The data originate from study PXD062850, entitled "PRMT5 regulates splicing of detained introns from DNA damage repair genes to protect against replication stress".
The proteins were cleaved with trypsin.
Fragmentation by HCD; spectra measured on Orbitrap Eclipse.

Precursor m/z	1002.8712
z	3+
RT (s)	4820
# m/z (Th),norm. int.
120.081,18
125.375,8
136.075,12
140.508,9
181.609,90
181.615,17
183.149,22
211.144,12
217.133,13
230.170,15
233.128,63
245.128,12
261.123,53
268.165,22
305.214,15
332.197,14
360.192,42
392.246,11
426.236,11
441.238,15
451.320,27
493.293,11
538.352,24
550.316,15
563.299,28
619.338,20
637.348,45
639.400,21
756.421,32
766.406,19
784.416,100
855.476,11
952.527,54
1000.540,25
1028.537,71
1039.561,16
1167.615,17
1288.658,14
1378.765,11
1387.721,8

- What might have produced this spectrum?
  [TMTpro]-STGSFPFPYVLEPLGASPSETSK[TMTpro] - 99%

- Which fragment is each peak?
  451.32 y1 +K[TMTpro], 538.35 y2 +S, 639.40 y3 +T, 855.48 y5 +SE, 952.53 y6 +P, 1039.56 y7 +S, 1167.62 y9 +GA, 392.25 b1 +[TMTpro]-S, 493.29 b2 +T, 550.32 b3 +G, 637.35 b4 +S, 784.42 b5 +F, 1028.54 b7 +PF, 1288.66 b9 +PY, 1387.72 b10 +V, 619.34 b4-H2O, 766.41 b5-H2O, 756.42 a5, 1000.54 a7, 183.15 PL-CO internal, 211.14 PL internal, 217.13 FP-CO internal, 233.13 PY-CO internal, 245.13 FP internal, 261.12 PY internal, 268.17 PLG internal, 360.19 PYV internal, 426.24 PLGAS internal, 120.08 F immonium, 136.08 Y immonium, 305.21 cleaved tag

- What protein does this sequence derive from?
  Sal-like protein 2 (SALL2, Q9Y467), residues 569 to 591.

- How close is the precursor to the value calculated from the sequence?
  theoretical_mz=1002.8700; error=+1.2 ppm.

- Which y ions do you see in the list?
  y1, y2, y3, y5, y6, y7 and y9.